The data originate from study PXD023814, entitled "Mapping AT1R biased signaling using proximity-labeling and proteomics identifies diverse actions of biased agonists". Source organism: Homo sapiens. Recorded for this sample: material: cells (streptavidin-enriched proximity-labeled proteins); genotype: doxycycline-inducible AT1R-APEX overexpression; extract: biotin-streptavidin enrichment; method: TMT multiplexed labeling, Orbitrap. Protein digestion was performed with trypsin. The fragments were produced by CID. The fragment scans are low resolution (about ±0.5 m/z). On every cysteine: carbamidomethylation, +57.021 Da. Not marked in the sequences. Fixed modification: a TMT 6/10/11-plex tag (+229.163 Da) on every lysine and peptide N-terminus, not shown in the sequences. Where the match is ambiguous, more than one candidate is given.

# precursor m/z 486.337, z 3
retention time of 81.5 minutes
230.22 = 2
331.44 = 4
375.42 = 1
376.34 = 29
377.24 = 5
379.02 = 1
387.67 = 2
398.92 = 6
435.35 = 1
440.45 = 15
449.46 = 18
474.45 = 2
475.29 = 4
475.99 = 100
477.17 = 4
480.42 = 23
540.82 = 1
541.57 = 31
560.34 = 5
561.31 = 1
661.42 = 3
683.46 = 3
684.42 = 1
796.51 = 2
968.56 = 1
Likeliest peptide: NLLILTAIK
Match confidence: secure
Molecular formula: C63[13C]8H127N13[15N]2O16
Backbone bonds with an ion: 5 of 8
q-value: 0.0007
Fragment matches: {"376.34": "y1 +K", "560.34": "y3 +AI", "661.42": "y4 +T", "331.44": "y4^2", "683.46": "b4", "796.51": "b5 +L", "398.92": "b5^2", "449.46": "b6^2 +T", "968.56": "b7 +A", "541.57": "b8^2 +I", "440.45": "b6-H2O^2", "475.99": "b7-H2O^2", "480.42": "precursor-H2O^3", "377.24": "y1 isotope", "561.31": "y3 isotope", "684.42": "b4 isotope"}